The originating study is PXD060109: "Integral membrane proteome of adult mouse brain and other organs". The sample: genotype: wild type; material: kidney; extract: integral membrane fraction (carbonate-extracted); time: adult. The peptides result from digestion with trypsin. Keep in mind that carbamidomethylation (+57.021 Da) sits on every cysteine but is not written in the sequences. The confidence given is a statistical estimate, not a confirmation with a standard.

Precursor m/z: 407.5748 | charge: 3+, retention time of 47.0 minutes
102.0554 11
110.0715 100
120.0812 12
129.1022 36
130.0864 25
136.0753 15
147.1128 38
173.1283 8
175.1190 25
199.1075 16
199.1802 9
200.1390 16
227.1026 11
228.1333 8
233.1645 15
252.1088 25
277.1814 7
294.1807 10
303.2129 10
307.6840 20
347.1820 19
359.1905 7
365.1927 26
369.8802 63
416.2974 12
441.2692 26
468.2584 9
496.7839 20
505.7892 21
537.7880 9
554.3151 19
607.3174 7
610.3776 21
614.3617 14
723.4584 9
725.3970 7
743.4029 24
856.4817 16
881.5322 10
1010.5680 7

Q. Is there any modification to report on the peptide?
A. None.

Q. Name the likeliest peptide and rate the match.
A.
1. LPEGTLGHIKR 0.99

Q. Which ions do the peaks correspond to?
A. imm E = 102.0554, imm H = 110.0715, y1 = 175.1190, y3-NH3²⁺ = 200.1390, y4²⁺ = 277.1814, y2 = 303.2129, y10³⁺ = 369.8802, y3 = 416.2974, y8²⁺ = 441.2692, y9-H2O²⁺ = 496.7839, y9²⁺ = 505.7892, y10²⁺ = 554.3151, y5 = 610.3776, y6 = 723.4584, y8 = 881.5322, y9 = 1010.5680
Probable co-eluting peptide: HNLIEVRPDK [z=3] - y1 = 147.1128, b2 = 252.1088, y3 = 359.1905, b3 = 365.1927, b5 = 607.3174, y5 = 614.3617, y6 = 743.4029, y7 = 856.4817